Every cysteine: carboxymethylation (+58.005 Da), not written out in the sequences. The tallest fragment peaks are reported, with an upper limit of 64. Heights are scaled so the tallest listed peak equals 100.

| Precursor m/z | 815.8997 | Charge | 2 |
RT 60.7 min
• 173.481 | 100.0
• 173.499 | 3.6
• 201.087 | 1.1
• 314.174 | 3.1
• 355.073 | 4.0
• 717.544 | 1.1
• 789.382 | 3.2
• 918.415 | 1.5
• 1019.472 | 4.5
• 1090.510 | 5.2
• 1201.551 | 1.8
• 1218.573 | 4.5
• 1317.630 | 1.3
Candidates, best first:
1) EALVQATEGLEAEDR, confident, 99%
PTMs: none
Molecular formula: C67H111N19O28
Theoretical neutral mass: 1629.7846 Da
Matched intensity: 19%
Cleavages seen: 7 of 14
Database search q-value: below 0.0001
Order taken from the database: E1-A2, G9-R15
Fragment matches:
- 201.087: b2
- 314.174: b3
- 789.382: y7
- 918.415: y8
- 1019.472: y9
- 1090.510: y10
- 1201.551: y11-NH3
- 1218.573: y11
- 1317.630: y12

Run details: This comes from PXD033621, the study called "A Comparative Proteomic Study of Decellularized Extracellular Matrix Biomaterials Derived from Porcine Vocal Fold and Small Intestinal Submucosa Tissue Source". The biological material was derived from Sus scrofa. Recorded for this sample: material: vocal fold; treatment: native (not decellularized). The digest was prepared with trypsin. The peptides were measured on Orbitrap Fusion.